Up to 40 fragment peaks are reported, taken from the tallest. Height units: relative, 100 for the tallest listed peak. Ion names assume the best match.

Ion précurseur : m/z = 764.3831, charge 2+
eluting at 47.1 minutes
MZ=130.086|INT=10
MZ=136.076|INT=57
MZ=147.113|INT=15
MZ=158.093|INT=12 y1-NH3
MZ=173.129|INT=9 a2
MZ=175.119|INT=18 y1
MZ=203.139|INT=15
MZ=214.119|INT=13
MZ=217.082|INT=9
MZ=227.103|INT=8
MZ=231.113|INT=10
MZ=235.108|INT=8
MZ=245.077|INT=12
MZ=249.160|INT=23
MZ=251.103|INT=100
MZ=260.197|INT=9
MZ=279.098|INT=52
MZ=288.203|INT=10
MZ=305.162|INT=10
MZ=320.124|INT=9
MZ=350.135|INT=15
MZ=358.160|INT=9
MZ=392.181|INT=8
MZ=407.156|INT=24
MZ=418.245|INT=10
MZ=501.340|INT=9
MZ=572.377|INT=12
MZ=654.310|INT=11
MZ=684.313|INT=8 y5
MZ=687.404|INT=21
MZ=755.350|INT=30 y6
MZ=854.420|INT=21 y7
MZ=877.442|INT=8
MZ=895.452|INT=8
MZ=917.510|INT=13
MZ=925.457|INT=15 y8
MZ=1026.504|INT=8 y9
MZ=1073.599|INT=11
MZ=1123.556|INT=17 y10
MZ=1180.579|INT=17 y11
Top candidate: VTFGPTAVAC(cam)TFTR
Chance of being right: 0.99
Lower-ranked matches: none close
Mods: carbamidomethylation on C10
Chemical formula: C68H106N18O20S
Theoretical neutral mass: 1526.7551 Da
Explained intensity: 23%
Bond coverage: 8 of 13
From protein: ADAM metallopeptidase with thrombospondin type 1 motif 13 (ADAMTS13, A0A9L0SAN3)
Precursor neutral mass: 1526.752 Da
Residues whose order the peaks leave open: V1-F3, C10-T13

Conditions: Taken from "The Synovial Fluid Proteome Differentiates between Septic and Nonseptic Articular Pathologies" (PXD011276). Sample source (organism): Equus caballus. Proteins were digested with trypsin. Mass spectrometer: Q Exactive.